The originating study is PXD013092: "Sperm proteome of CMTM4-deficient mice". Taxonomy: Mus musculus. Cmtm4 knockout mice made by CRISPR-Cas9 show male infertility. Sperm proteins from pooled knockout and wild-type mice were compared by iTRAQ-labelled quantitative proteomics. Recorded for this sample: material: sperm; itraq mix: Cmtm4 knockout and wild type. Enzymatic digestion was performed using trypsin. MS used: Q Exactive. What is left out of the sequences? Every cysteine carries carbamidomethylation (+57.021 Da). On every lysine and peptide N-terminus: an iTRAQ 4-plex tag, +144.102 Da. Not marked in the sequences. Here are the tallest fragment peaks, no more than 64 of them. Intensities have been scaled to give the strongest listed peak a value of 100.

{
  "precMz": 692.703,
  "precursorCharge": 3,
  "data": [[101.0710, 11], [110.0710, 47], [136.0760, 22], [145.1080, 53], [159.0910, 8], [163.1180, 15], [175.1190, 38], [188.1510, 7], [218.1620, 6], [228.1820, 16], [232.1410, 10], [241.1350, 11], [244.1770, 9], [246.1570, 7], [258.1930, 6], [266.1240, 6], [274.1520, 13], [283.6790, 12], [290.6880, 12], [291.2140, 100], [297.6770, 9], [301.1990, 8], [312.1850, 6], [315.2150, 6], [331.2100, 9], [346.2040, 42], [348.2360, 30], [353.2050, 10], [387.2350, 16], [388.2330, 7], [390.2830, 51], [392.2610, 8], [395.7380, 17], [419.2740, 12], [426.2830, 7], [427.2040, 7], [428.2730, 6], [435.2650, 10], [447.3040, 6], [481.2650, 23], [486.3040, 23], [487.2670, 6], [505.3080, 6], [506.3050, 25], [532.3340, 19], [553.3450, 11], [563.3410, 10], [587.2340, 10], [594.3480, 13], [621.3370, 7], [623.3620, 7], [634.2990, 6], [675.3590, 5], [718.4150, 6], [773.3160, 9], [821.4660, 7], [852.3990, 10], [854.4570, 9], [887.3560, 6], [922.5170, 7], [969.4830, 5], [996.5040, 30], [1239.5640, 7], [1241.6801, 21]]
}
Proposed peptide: IPAHQVLYSTSGGN[+0.9840]ASGK 95%
Explained intensity: 41%; Organism: Mus musculus; Precursor neutral mass: 2075.087 Da
Fragment annotation: 101.0710 (immonium Q) | 110.0710 (immonium H) | 136.0760 (immonium Y) | 145.1080 (intact tag) | 258.1930 (b1+) | 291.2140 (y1+) | 331.2100 (y2-NH3+) | 346.2040 (b5++) | 348.2360 (y2+) | 395.7380 (b6++) | 426.2830 (b3+) | 435.2650 (y3+) | 506.3050 (y4+) | 563.3410 (b4+) | 621.3370 (y5+)